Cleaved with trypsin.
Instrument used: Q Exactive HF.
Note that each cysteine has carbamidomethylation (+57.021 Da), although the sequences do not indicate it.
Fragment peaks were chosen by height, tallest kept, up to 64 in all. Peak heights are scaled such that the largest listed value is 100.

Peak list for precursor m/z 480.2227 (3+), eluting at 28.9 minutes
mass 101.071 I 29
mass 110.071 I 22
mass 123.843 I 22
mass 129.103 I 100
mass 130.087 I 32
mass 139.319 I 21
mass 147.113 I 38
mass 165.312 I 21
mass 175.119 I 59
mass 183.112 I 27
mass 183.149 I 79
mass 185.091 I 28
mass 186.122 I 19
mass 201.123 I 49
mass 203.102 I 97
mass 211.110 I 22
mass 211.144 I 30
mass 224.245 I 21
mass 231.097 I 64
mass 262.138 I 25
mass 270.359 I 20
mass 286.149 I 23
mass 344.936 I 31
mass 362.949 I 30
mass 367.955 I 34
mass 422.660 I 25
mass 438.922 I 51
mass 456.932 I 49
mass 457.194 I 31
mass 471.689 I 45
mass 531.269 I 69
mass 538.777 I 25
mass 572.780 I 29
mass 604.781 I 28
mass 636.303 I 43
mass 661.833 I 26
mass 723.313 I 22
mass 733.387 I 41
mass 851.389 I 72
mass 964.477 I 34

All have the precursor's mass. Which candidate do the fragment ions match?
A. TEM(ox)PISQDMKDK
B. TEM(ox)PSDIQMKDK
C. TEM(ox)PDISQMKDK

Best fit: A

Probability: 99%
What each peak is: {"Q immonium": 101.071, "y1-H2O": 129.103, "y1-NH3": 130.087, "y1": 147.113, "a2": 203.102, "b2": 231.097, "y2": 262.138, "y9²⁺": 531.269, "y10²⁺": 604.781, "y5": 636.303, "y7": 851.389, "y8": 964.477}